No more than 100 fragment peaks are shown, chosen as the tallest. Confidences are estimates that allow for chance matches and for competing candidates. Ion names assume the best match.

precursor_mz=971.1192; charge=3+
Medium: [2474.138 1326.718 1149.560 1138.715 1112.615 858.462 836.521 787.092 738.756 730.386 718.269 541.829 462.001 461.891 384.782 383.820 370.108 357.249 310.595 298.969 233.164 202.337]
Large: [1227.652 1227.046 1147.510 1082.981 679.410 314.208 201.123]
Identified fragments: y3 at 357.249, y6 at 679.410, y9 at 1112.615, y10 at 1227.652, y11 at 1326.718, b2 at 201.123, b3 at 314.208, b7-18 at 730.386
Best candidate: SLLFSAEGEAEC(+57.02)C(+57.02)MVDNYRPPQPLK (high, 90%)
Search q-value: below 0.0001
Stretches of unproven order: S1-L2, F4-M14, N17-R19, P20-Q22, P23-K25

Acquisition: Sample: Dicentrarchus labrax. Experimental condition: material: liver; time: 85 days of feeding. Proteins were cut into peptides with trypsin. MS/MS acquired on Q Exactive.